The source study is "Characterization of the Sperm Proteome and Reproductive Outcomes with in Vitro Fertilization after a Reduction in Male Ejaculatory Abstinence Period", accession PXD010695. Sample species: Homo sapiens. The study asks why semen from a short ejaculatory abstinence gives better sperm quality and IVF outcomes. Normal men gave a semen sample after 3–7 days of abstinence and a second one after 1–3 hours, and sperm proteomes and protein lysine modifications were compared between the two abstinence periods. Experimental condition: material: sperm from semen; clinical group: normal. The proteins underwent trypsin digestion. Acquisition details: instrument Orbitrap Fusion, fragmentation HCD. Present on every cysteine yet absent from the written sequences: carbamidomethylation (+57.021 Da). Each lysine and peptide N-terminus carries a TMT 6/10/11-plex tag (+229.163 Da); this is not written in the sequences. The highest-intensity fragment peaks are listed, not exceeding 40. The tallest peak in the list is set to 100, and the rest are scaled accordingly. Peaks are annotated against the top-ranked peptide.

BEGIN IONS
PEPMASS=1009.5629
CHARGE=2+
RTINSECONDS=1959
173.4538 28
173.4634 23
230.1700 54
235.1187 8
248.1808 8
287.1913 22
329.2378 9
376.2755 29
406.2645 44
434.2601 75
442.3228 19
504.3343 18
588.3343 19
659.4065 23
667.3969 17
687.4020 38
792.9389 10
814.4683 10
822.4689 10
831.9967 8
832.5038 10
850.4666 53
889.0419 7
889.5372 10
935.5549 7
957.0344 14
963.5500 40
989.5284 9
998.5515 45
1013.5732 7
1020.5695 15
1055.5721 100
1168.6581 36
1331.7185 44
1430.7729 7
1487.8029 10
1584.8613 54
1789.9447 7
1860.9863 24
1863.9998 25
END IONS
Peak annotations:
1055.5721 y7
434.2601 b2
230.1700 intact tag
1584.8613 y12
850.4666 b6
998.5515 y6
406.2645 a2
1331.7185 y9
963.5500 b7
687.4020 b5
1168.6581 y8
376.2755 y1
659.4065 a5
287.1913 b1
588.3343 b4
504.3343 y2
667.3969 y3
1020.5695 b8
1487.8029 y11
822.4689 a6
792.9389 y12(2+)
814.4683 y4
935.5549 a7
Best hit: GFPGVYIGPSFYQK [0.99]
Modifications: only the fixed ones | Chemical formula: C93[13C]8H146N18[15N]2O23 | Calculated monoisotopic mass: 2017.1079 Da | Cleavages seen: 12 of 13 | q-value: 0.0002 | Protein match: Transmembrane protease serine 12 (TMPRSS12, Q86WS5) | Location: 298-311 | Taxon: Homo sapiens | Neutral mass: 2017.111 Da